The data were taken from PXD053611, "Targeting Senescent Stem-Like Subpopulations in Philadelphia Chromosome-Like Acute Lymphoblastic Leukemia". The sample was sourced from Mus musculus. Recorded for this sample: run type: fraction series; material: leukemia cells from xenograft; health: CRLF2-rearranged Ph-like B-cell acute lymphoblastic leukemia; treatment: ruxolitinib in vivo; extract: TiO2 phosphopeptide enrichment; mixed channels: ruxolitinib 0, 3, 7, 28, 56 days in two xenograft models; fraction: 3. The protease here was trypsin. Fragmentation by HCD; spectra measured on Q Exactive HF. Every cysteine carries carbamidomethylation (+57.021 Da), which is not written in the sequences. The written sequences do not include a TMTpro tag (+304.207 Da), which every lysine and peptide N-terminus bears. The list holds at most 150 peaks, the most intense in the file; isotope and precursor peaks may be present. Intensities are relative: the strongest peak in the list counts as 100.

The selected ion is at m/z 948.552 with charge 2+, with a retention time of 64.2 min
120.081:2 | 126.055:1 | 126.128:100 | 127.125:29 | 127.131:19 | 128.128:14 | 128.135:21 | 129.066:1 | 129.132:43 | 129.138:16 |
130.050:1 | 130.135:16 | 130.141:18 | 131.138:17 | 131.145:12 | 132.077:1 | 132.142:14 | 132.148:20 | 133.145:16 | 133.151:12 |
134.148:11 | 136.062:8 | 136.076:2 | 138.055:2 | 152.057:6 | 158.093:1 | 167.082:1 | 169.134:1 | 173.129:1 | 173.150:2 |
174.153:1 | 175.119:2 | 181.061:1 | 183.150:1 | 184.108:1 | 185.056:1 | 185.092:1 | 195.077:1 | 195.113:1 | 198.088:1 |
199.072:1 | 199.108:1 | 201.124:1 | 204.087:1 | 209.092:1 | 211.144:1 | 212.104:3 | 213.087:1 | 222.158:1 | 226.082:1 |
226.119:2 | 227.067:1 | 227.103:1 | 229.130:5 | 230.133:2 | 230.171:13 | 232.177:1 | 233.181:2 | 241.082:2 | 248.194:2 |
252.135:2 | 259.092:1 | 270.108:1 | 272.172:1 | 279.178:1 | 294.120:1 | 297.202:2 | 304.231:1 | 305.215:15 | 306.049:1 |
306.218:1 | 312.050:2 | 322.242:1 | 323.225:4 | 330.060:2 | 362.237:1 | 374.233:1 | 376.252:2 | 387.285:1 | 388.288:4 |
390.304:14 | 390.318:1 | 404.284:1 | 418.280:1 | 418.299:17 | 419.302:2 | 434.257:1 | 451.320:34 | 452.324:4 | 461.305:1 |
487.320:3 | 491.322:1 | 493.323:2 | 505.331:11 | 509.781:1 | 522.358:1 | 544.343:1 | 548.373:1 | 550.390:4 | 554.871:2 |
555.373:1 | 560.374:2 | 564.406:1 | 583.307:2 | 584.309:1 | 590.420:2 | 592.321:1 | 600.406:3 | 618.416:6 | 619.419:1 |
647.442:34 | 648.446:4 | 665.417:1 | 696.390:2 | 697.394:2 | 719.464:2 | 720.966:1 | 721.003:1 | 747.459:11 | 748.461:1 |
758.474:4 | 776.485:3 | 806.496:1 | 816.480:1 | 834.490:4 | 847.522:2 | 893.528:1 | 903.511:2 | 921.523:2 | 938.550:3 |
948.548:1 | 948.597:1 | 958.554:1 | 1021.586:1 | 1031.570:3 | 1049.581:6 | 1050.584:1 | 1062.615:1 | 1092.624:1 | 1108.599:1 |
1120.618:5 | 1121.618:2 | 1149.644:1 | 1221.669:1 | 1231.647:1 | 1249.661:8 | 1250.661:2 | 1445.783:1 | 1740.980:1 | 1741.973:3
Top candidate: ISLESSQAEPVK (0.99)
Calculated mass: 1895.0861 Da | Intensity explained: 81% | Backbone bonds with an ion: 11 of 11 | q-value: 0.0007 | Protein's organism: Mus musculus | Measured neutral mass: 1895.089 Da
Interpreted peaks:
  126.128 reporter
  129.132 reporter
  451.320 y1
  647.442 y3
  127.125 reporter
  128.135 reporter
  132.148 reporter
  127.131 reporter
  130.141 reporter
  418.299 b1
  131.138 reporter
  133.145 reporter
  130.135 reporter
  129.138 reporter
  305.215 whole tag
  132.142 reporter
  128.128 reporter
  390.304 a1
  131.145 reporter
  133.151 reporter
  747.459 b4
  134.148 reporter
  505.331 b2
  1249.661 b9
  618.416 b3
  1049.581 b7
  1120.618 b8
  452.324 y1 isotope
  648.446 y3 isotope
  834.490 b5
  758.474 y4-H2O
  550.390 y2
  487.320 b2-H2O
  776.485 y4
  600.406 b3-H2O
  1031.570 b7-H2O
  696.390 y10 2+
  847.522 y5
  921.523 b6
  903.511 b6-H2O
  719.464 a4
  1250.661 b9 isotope
  590.420 a3
  1121.618 b8 isotope
  419.302 b1 isotope
  1050.584 b7 isotope
  748.461 b4 isotope
  199.108 int EP-CO
  1149.644 y8
  806.496 a5
  306.218 whole tag isotope
  1021.586 a7
  201.124 int SL
  209.092 int EP-H2O
  227.103 int EP
  816.480 b5-H2O
  958.554 y6-NH3
  893.528 a6
  173.129 int SL-CO
  619.419 b3 isotope
  1221.669 a9
  1231.647 b9-H2O
  1062.615 y7
  1445.783 b11
  948.548 parent 2+
  1092.624 a8